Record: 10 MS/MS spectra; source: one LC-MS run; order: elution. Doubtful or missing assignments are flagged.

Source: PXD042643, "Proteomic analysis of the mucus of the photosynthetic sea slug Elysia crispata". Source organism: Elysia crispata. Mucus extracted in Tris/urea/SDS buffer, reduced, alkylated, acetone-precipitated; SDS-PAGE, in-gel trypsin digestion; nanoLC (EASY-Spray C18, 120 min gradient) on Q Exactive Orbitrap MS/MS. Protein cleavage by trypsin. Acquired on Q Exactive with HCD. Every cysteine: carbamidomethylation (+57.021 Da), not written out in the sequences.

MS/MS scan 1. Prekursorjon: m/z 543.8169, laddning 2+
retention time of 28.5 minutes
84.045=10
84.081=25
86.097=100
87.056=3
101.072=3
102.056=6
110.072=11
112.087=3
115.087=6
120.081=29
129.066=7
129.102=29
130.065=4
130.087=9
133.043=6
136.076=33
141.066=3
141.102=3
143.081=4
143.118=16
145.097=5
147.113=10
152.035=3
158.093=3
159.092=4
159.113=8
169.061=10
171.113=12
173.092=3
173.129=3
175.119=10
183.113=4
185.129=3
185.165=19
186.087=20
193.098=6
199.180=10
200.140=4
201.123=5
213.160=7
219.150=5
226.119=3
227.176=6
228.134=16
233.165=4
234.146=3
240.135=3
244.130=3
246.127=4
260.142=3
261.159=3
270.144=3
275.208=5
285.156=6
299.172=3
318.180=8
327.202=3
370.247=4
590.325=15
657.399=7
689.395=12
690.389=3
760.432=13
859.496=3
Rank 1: GGIVAVGTSVAR
Probability: 0.90
Calculated monoisotopic mass: 1085.6193 Da; Share of listed intensity explained: 31%; Observed mass: 1085.619 Da
Peaks accounted for: 86.097 (imm(L/I)); 87.056 (a2); 112.087 (imm(R-NH3)); 158.093 (y1-NH3); 175.119 (y1); 200.140 (a3); 228.134 (b3); 327.202 (b4); 590.325 (y6); 689.395 (y7); 760.432 (y8); 859.496 (y9)

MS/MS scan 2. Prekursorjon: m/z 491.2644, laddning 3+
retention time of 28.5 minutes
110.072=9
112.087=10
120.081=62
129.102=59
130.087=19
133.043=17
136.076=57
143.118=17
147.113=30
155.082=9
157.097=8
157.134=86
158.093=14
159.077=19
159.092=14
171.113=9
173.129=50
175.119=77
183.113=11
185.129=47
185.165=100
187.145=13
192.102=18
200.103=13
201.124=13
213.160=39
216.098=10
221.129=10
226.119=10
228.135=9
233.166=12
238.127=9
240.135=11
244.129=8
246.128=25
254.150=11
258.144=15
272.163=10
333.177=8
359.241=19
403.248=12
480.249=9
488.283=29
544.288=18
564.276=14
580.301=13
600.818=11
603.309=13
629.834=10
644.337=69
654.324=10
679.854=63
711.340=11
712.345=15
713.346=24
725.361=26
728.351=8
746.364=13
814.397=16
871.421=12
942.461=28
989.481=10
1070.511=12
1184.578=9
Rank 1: IASLQAERDELAR
Probability: 0.90
Calculated monoisotopic mass: 1470.7791 Da; Share of listed intensity explained: 35%; Observed mass: 1470.771 Da
Peaks accounted for: 112.087 (imm(R-NH3)); 157.134 (a2); 158.093 (y1-NH3); 175.119 (y1); 185.129 (b2); 254.150 (b3-H2O); 272.163 (b3); 359.241 (y3); 480.249 (y8++); 488.283 (y4); 600.818 (y10++); 603.309 (y5); 644.337 (y11++); 679.854 (y12++); 871.421 (y7-NH3); 942.461 (y8-NH3)

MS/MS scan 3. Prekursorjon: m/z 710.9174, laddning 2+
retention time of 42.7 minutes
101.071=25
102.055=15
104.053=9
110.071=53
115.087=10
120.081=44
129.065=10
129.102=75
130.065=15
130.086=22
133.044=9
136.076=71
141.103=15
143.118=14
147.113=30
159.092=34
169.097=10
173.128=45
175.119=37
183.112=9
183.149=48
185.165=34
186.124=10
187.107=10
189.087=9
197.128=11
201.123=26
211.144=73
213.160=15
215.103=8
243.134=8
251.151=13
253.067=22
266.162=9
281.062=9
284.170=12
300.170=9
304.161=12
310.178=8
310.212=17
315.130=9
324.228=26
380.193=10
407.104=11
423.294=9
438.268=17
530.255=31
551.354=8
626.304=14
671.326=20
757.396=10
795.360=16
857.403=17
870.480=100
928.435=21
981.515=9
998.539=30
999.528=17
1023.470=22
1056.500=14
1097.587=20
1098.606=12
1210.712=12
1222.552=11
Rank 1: LPLVQPNQITAAR
Probability: 0.90
Calculated monoisotopic mass: 1419.8198 Da; Share of listed intensity explained: 29%; Observed mass: 1419.820 Da
Peaks accounted for: 101.071 (imm(Q)); 175.119 (y1); 183.149 (a2); 211.144 (b2); 300.170 (y3-NH3); 310.212 (int. PLV); 324.228 (b3); 423.294 (b4); 438.268 (int. PLVQ); 551.354 (b5); 870.480 (y8); 981.515 (y9-NH3); 998.539 (y9)

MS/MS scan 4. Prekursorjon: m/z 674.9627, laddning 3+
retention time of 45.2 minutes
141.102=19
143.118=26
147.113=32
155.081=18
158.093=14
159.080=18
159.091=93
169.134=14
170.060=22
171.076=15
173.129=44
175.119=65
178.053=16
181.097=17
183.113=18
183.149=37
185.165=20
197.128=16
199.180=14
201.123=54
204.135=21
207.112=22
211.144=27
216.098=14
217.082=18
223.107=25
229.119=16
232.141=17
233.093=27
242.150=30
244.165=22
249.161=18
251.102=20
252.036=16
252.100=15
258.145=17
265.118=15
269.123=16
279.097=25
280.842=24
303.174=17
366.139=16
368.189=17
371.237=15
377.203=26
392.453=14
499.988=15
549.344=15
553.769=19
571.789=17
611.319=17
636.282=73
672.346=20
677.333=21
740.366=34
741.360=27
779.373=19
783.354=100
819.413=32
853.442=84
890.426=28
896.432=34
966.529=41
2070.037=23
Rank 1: YDWKDSNM[+15.9949]ALFGSDTEK
Probability: 0.90
Calculated monoisotopic mass: 2021.8677 Da; Share of listed intensity explained: 25%; Observed mass: 2021.866 Da
Peaks accounted for: 147.113 (y1); 159.091 (imm(W)); 251.102 (a2); 258.145 (y2-H2O); 279.097 (b2); 377.203 (y3); 636.282 (y6); 783.354 (y7); 896.432 (y8)

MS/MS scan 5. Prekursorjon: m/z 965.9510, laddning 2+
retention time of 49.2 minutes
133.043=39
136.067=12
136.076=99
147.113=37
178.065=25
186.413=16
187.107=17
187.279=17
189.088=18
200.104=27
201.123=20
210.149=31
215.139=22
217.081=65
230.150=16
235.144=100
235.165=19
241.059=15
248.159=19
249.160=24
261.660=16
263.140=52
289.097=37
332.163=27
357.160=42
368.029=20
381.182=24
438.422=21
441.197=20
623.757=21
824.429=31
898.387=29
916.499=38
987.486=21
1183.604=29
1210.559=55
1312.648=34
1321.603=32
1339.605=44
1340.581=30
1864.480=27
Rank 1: YVSEIEGDDVDNFTVTK
Probability: 0.90
Calculated monoisotopic mass: 1929.8844 Da; Share of listed intensity explained: 37%; Observed mass: 1929.887 Da
Peaks accounted for: 136.076 (imm(Y)); 147.113 (y1); 230.150 (y2-H2O); 235.144 (a2); 248.159 (y2); 263.140 (b2); 332.163 (b3-H2O); 1210.559 (y11); 1321.603 (y12-H2O); 1339.605 (y12)

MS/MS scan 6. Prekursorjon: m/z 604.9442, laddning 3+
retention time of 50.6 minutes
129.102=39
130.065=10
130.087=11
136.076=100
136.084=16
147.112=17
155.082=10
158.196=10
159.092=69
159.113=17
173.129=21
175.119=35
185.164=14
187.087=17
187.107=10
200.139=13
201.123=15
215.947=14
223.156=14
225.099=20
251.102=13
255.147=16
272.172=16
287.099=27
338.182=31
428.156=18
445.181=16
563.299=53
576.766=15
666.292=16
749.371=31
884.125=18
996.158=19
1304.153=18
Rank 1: SHIPMGYDYWYQPR
Probability: 0.90
Calculated monoisotopic mass: 1811.8090 Da; Share of listed intensity explained: 48%; Observed mass: 1811.811 Da
Peaks accounted for: 136.076 (imm(Y)); 159.092 (imm(W)); 175.119 (y1); 225.099 (b2); 255.147 (y2-NH3); 272.172 (y2); 338.182 (b3); 563.299 (y4); 749.371 (y5)

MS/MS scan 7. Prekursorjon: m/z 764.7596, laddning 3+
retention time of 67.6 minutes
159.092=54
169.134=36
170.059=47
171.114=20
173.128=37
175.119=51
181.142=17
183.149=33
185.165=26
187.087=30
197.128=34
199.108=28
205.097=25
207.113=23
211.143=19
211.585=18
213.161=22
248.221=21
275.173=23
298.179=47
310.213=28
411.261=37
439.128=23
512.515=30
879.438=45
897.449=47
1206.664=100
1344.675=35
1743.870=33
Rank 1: TPVLLVAYAGTPIVGHVDNLSR
Probability: 0.90
Calculated monoisotopic mass: 2291.2638 Da; Share of listed intensity explained: 41%; Observed mass: 2291.257 Da
Peaks accounted for: 171.114 (a2); 175.119 (y1); 199.108 (b2); 298.179 (b3); 310.213 (int. PVL); 411.261 (b4); 879.438 (y8-H2O); 897.449 (y8); 1206.664 (y11)

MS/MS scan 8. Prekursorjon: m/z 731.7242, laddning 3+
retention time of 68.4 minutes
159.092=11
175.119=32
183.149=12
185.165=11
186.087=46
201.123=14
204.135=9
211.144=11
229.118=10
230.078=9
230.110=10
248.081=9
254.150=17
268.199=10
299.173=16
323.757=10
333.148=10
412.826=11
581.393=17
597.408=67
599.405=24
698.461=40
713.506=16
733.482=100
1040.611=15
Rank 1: ANLEEGTKFYNDLTPLLVR
Probability: 0.90
Calculated monoisotopic mass: 2192.1477 Da; Share of listed intensity explained: 51%; Observed mass: 2192.151 Da
Peaks accounted for: 175.119 (y1); 183.149 (int. PL-CO); 186.087 (b2); 201.123 (int. DL-CO); 211.144 (int. PL); 229.118 (int. DL); 230.078 (int. ND); 299.173 (b3); 597.408 (y5); 698.461 (y6); 1040.611 (y9)

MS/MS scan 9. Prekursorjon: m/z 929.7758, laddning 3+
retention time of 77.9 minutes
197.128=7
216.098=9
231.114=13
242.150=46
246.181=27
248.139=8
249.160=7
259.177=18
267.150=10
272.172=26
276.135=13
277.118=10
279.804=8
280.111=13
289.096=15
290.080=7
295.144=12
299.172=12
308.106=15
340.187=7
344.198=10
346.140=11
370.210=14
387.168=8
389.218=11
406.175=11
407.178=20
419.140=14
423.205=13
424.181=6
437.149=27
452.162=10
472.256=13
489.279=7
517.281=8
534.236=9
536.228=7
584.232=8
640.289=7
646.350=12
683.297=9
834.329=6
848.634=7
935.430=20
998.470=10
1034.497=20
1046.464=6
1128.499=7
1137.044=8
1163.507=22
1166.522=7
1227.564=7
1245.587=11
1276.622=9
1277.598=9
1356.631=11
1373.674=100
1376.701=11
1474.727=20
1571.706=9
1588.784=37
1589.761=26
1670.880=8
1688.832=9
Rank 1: AGLQFFECFVNTPIEVCEERDVK
Probability: 0.99
Calculated monoisotopic mass: 2786.3044 Da; Share of listed intensity explained: 46%; Observed mass: 2786.306 Da
Peaks accounted for: 242.150 (b3); 246.181 (y2); 299.172 (int. GLQ); 340.187 (int. PIE); 370.210 (b4); 389.218 (int. LQF); 407.178 (int. CFV); 419.140 (int. FEC-H2O); 423.205 (int. QFF); 437.149 (int. FEC); 517.281 (b5); 646.350 (y5); 935.430 (y7); 1034.497 (y8); 1276.622 (y10); 1373.674 (y11); 1474.727 (y12); 1588.784 (y13)

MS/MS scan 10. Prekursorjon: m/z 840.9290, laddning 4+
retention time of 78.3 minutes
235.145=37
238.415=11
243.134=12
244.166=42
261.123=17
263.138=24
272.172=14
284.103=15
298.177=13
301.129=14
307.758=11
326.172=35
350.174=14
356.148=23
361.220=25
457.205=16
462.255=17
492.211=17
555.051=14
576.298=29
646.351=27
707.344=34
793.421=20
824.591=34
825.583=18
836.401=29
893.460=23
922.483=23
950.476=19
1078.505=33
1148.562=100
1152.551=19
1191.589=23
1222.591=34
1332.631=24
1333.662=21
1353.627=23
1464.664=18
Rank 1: IIKPQGEKPDDFESSISQGLLELEMNSDLK
Probability: 0.60
Other possibilities: something unlisted (confidence 0.40)
Observed mass: 3359.687 Da
Peaks accounted for: 462.255 (y4); 576.298 (y5); 707.344 (y6); 1078.505 (y9); 1191.589 (y10)